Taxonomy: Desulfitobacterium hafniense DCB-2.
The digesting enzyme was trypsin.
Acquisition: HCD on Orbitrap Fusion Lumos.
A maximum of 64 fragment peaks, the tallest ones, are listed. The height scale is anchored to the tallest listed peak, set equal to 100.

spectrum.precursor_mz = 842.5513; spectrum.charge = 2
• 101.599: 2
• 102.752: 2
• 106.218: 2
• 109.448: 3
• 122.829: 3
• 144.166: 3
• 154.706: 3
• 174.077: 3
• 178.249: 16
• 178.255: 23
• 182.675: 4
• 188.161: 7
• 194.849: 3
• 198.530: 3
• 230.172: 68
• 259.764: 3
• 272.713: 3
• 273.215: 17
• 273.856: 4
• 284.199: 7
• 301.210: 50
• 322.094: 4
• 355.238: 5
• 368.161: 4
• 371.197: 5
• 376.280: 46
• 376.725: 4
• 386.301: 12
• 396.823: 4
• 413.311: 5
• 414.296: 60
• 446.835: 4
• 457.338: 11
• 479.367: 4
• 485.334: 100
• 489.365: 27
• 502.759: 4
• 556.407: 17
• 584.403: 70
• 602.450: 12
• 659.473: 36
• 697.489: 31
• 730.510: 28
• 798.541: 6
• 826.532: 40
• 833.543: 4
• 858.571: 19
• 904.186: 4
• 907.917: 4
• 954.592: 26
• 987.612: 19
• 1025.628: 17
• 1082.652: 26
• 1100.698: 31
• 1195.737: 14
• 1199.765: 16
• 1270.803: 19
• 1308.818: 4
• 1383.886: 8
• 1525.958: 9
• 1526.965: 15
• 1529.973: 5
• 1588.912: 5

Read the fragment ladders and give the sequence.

The precursor sits at m/z 842.5513 with charge 2+, so the neutral mass is 1683.088 Da.

y series (read from the C-terminus; start 19.018, water plus a proton):
y1 376.280: +357.262 = K(+229.16)
y2 489.365: +113.085 = L/I
y3 602.450: +113.085 = L/I
y4 659.473: +57.023 = G
y5 730.510: +71.037 = A
y6 858.571: +128.061 = Q
y7 987.612: +129.041 = E
y8 1100.698: +113.086 = L/I
y9 1199.765: +99.067 = V
y10 1270.803: +71.038 = A
y11 1383.886: +113.083 = L/I
Going from the last y ion to the whole peptide (MH+): 300.21 = A with the terminal +229.16

Take a proton (1.007) as the start and read the b series from the N-terminus:
b1 301.210: +300.203 = A with the terminal +229.16
b2 414.296: +113.086 = L/I
b3 485.334: +71.038 = A
b4 584.403: +99.069 = V
b5 697.489: +113.086 = L/I
b6 826.532: +129.043 = E
b7 954.592: +128.060 = Q
b8 1025.628: +71.036 = A
b9 1082.652: +57.024 = G
b10 1195.737: +113.085 = L/I
b11 1308.818: +113.081 = L/I
From the last b ion up to MH+ less water: 357.27 = K(+229.16)

Assigned peptide (+229.16)-ALAVLEQAGLIK(+229.16), theoretical mass 1683.070 Da. Note that the steps do not separate L from I.

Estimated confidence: confident, 99%
Fragment matches:
- 230.172: intact tag
- 273.215: a1
- 284.199: int. LAV
- 301.210: b1
- 355.238: int. AGLI
- 371.197: int. LEQ
- 376.280: y1
- 386.301: a2
- 414.296: b2
- 457.338: a3
- 485.334: b3
- 489.365: y2
- 556.407: a4
- 584.403: b4
- 602.450: y3
- 659.473: y4
- 697.489: b5
- 730.510: y5
- 798.541: a6
- 826.532: b6
- 833.543: prec-H2O²⁺
- 858.571: y6
- 954.592: b7
- 987.612: y7
- 1025.628: b8
- 1082.652: b9
- 1100.698: y8
- 1195.737: b10
- 1199.765: y9
- 1270.803: y10
- 1308.818: b11
- 1383.886: y11